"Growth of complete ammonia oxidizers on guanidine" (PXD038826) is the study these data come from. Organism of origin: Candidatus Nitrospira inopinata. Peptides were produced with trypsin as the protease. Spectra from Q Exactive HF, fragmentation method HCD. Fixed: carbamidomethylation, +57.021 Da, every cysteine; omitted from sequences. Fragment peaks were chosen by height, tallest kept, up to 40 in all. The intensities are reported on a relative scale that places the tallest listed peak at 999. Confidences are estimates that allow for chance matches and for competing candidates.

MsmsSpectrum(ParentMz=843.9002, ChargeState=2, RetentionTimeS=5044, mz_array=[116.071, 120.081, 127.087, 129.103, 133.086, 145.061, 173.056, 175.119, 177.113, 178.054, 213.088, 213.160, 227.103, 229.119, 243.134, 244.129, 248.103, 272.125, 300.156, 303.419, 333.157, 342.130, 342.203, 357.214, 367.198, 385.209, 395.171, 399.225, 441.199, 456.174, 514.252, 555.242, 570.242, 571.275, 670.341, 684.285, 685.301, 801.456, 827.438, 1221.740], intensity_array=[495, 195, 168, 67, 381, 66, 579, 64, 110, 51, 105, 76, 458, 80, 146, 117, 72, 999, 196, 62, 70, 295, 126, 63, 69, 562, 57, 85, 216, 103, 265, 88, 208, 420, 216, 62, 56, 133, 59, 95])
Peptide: (carb)-EVLEGVFANPDEVEP, probability 90%
Formula: C74H111N17O28 | Theoretical neutral mass: 1685.7784 Da | Precursor mass error: +4.4 ppm | Backbone bonds with an ion: 8 of 14 | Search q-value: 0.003 | Organism: Candidatus Nitrospira | Measured neutral mass: 1685.786 Da
Interpreted peaks: y1 = 116.071 | y6 = 685.301 | b1 = 173.056 | b2 = 272.125 | b3 = 385.209 | b4 = 514.252 | b5 = 571.275 | b6 = 670.341 | y2-18 = 227.103 | y5-18 = 570.242 | b3-18 = 367.198 | a1 = 145.061 | a2 = 244.129 | a3 = 357.214 | int PD = 213.088 | int VL = 213.160 | int EV = 229.119 | int LE = 243.134 | int LEG = 300.156 | int FAN = 333.157 | int PDE = 342.130 | int VLE = 342.203 | int VLEG = 399.225 | int PDEV = 441.199 | int NPDE = 456.174 | imm. F = 120.081